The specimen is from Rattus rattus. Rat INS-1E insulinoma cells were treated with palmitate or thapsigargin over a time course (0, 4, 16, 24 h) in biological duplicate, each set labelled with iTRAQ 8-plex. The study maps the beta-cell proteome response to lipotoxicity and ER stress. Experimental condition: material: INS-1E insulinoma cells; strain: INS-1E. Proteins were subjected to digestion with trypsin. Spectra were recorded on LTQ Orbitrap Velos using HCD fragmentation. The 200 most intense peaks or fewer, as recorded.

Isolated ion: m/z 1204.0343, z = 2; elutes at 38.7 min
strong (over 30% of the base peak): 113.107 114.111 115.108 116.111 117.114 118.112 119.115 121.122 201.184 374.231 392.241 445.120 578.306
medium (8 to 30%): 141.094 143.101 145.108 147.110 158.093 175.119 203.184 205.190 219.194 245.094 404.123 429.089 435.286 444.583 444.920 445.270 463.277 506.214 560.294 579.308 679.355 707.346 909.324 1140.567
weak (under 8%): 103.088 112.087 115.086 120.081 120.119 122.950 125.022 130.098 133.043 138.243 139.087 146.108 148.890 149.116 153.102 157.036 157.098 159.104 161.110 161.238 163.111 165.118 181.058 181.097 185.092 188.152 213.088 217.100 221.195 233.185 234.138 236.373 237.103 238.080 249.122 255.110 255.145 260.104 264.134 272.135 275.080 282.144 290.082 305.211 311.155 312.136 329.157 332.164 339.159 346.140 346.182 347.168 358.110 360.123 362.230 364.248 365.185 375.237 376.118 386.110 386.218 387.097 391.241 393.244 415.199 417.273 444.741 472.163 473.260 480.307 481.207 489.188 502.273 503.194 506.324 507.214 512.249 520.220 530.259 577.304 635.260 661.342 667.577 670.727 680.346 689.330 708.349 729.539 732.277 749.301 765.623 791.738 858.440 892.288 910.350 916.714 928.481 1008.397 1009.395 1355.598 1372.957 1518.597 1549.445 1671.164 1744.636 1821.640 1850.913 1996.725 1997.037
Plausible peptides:
- (+304.21)-SADEPM(+15.99)TTFVVC(+57.02)NEC(+57.02)GNR	secure
Mods: an iTRAQ 8-plex tag on the N-terminus, oxidation on M6, carbamidomethylation on C12 and carbamidomethylation on C15; Calculated mass: 2406.0557 Da; Precursor error: -0.7 ppm; Backbone bonds with an ion: 12 of 17; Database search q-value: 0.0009; From protein: Transcription elongation factor A protein 1 (Tcea1, Q4KLL0); Position in protein: 280-297; Order not shown by the fragments: P5-T7, T8-V10, G16-N17
Identified fragments: 175.119 = y1; 346.182 = y3; 506.214 = y4; 635.260 = y5; 749.301 = y6; 909.324 = y7; 1008.397 = y8; 1355.598 = y11; 392.241 = b1; 463.277 = b2; 578.306 = b3; 707.346 = b4; 158.093 = y1-NH3; 272.135 = y2-NH3; 329.157 = y3-NH3; 489.188 = y4-NH3; 732.277 = y6-NH3; 892.288 = y7-NH3; 445.270 = b2-H2O; 560.294 = b3-H2O; 689.330 = b4-H2O; 364.248 = a1; 435.286 = a2; 679.355 = a4; 346.140 = int. PM(+15.99)T; 386.110 = int. C(+57.02)NE-H2O; 404.123 = int. C(+57.02)NE; 503.194 = int. VC(+57.02)NE; 112.087 = immonium R-NH3; 133.043 = immonium C(cam); 305.211 = intact tag; 113.107 = tag reporter; 114.111 = tag reporter; 115.108 = tag reporter; 116.111 = tag reporter; 117.114 = tag reporter; 118.112 = tag reporter; 119.115 = tag reporter; 120.119 = tag reporter; 121.122 = tag reporter; 393.244 = b1+i; 507.214 = y4+i; 579.308 = b3+i; 708.349 = b4+i; 1009.395 = y8+i